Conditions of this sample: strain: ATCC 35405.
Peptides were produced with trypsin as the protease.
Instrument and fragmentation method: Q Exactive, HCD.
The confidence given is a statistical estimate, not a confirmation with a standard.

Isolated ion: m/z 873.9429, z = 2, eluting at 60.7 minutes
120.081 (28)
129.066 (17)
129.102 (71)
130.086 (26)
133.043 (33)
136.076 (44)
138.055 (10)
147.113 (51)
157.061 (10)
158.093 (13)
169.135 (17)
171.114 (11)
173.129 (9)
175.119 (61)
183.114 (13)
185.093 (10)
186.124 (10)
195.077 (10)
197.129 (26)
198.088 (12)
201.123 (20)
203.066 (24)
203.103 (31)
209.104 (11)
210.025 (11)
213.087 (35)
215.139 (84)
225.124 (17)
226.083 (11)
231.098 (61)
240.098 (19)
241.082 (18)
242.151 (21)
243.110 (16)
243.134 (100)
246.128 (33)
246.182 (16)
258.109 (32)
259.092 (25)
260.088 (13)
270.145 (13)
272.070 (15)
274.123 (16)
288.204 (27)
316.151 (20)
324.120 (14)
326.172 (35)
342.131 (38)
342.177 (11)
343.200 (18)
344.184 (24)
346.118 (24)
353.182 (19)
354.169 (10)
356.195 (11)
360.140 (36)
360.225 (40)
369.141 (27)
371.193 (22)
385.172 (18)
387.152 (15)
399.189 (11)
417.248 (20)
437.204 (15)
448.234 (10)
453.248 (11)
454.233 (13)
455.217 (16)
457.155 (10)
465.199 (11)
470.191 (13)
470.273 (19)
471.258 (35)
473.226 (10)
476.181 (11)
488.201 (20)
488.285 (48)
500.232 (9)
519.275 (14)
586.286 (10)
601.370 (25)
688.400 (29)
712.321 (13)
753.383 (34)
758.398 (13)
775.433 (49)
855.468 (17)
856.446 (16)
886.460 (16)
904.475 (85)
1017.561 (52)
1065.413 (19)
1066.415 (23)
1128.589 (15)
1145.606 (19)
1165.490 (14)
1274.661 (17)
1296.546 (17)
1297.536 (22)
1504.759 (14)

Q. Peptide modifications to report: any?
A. Modifications to report: none.

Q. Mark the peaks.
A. y1 = 147.113, y2 = 246.182, y3 = 360.225, y4 = 488.285, y5 = 601.370, y6 = 688.400, y7 = 775.433, y8 = 904.475, y9 = 1017.561, y11 = 1274.661, y13 = 1504.759, b2 = 243.134, b3 = 344.184, b4 = 473.226, y1-H2O = 129.102, y1-NH3 = 130.086, y3-NH3 = 343.200, y4-H2O = 470.273, y4-NH3 = 471.258, y8-H2O = 886.460, y10-NH3 = 1128.589, b2-H2O = 225.124, b3-H2O = 326.172, b4-H2O = 455.217, b6-H2O = 712.321, a2 = 215.139, int(ETE-H2O) = 342.131, int(QNV) = 342.177, int(EQI-H2O) = 353.182, int(IQN) = 356.195, int(ETE) = 360.140, int(EEQ-H2O) = 369.141, int(EQI) = 371.193, int(EEQ) = 387.152, int(TEEQ) = 488.201

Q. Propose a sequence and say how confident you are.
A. IETEEQIESSIQNVK (confidence 0.99)